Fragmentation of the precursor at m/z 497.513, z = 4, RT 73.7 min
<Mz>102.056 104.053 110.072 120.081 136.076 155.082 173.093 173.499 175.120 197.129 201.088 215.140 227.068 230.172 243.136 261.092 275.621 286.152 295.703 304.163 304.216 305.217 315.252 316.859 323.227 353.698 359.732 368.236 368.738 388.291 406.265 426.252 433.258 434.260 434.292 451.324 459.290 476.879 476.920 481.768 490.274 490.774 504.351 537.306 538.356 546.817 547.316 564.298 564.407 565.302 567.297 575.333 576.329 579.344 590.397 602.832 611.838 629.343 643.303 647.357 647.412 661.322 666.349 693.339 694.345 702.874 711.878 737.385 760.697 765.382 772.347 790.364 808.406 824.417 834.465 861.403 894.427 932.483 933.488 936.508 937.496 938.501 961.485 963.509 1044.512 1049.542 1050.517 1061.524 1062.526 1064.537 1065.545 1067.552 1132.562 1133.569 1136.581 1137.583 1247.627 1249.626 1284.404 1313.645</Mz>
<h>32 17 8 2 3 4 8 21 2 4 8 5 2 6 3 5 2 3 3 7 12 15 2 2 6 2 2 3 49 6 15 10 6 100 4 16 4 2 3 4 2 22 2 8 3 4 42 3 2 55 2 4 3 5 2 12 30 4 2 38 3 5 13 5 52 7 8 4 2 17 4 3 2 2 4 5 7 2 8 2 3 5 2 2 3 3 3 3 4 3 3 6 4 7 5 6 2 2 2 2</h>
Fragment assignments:
b1	434.260
b2	565.302
b3	694.345
y3^2	368.738
y6^2	547.316
y8^2	647.357
imm E	102.056
y7^2	611.838
y5^2	490.774
b4	765.382
imm M	104.053
y1	451.324
whole tag	305.217
a1	406.265
a3	666.349
y7-18^2	602.832
y2^2	304.216
y4^2	426.252
int(EA)	201.088
a2	537.306
y9^2	711.878
int(EA-28)	173.093
y9-18^2	702.874
b5	894.427
int(EL-28)	215.140
int(ME)	261.092
y5-18^2	481.768
a4	737.385
y4-17	834.465
y1-17	434.292
int(EL)	243.136
y2-17^2	295.703
int(ER)	286.152
y2-17	590.397
y3-18^2	359.732
y5-17	963.509
Potential peptides: {"(tmtpro)-EMEAELEDERK(tmtpro)": "high"}
Mods: a TMTpro tag on the N-terminus and a TMTpro tag on K11
Matched intensity: 72%
Bonds covered: 10 of 10
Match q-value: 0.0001
Source protein: Myosin-9 (Myh9, Q8VDD5)
Protein's organism: Mus musculus
Precursor neutral mass: 1986.023 Da
Order not fixed by the main ion series: none

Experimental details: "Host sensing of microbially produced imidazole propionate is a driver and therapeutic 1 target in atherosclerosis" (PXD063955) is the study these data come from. Organism: Mus musculus. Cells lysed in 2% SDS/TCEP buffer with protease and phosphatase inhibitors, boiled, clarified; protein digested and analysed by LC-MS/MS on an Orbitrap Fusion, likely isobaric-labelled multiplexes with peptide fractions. The digesting enzyme was trypsin. Fragment spectra were generated by HCD and measured on Orbitrap Fusion.